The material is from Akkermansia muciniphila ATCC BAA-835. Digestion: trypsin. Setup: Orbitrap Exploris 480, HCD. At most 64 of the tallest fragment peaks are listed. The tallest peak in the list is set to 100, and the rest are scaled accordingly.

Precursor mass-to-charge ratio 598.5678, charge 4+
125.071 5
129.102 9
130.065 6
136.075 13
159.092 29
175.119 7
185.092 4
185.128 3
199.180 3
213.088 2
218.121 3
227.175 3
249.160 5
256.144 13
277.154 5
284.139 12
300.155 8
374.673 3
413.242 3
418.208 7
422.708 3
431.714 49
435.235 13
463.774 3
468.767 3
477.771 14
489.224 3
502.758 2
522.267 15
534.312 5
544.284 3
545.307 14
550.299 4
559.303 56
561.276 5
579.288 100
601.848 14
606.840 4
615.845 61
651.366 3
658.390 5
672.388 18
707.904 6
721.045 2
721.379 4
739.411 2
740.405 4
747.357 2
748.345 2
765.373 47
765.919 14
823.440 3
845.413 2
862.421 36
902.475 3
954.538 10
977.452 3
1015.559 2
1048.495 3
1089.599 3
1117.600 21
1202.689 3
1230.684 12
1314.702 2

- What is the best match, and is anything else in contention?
  1. SKDGRPVTLYILADPWGSPYR [firm, 99%]

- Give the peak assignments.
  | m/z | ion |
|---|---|
| 136.075 | imm(Y) |
| 159.092 | imm(W) |
| 175.119 | y1 |
| 185.092 | int SP |
| 185.128 | int LA |
| 199.180 | int IL-CO |
| 213.088 | int DP |
| 218.121 | y3++ |
| 227.175 | int IL |
| 249.160 | int LY-CO |
| 256.144 | int PW-CO |
| 277.154 | int LY |
| 284.139 | int PW |
| 300.155 | int LAD |
| 374.673 | y6-NH3++ |
| 413.242 | int ILAD |
| 418.208 | y3-NH3 |
| 422.708 | y7-H2O++ |
| 431.714 | y7++ |
| 435.235 | y3 |
| 468.767 | b9-H2O++ |
| 477.771 | b9++ |
| 489.224 | y8++ |
| 522.267 | y4 |
| 544.284 | b5 |
| 550.299 | b10-H2O++ |
| 559.303 | b10++ |
| 561.276 | y5-H2O |
| 579.288 | y5 |
| 606.840 | b11-H2O++ |
| 615.845 | b11++ |
| 672.388 | b12++ |
| 707.904 | b13++ |
| 740.405 | b7 |
| 747.357 | y6-H2O |
| 748.345 | y6-NH3 |
| 765.373 | y6 |
| 823.440 | b8-H2O |
| 862.421 | y7 |
| 954.538 | b9 |
| 977.452 | y8 |
| 1089.599 | a10 |
| 1117.600 | b10 |
| 1202.689 | a11 |
| 1230.684 | b11 |